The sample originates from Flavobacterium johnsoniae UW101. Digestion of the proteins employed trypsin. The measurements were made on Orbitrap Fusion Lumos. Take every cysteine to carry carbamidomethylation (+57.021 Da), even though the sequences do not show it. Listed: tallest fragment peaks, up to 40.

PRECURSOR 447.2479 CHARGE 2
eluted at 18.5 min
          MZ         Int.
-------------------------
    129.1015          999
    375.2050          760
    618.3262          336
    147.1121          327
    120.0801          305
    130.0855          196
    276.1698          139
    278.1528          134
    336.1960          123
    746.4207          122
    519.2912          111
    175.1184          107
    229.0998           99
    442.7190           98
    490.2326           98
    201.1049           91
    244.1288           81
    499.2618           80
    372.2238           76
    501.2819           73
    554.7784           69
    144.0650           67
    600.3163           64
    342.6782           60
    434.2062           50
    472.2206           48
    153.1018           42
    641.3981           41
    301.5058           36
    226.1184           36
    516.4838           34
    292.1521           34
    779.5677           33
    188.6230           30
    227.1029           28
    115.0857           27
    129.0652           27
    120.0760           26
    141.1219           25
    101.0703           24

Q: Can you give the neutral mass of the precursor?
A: Result 892.481 Da; calc: (m/z − 1.00728) × 2.

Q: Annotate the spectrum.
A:
120.08,imm. F
129.10,y1-H2O
130.09,y1-NH3
147.11,y1
201.10,int PM-CO
229.10,int PM
244.13,int KD
276.17,b2
278.15,y2
372.22,int KKD
375.21,y3
472.22,y4-H2O
490.23,y4
501.28,b4-H2O
519.29,b4
600.32,y5-H2O
618.33,y5
746.42,y6

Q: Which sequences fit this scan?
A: {"FKKDPMK": "firm, 99%"}

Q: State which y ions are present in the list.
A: y1, y2, y3, y4, y5 and y6.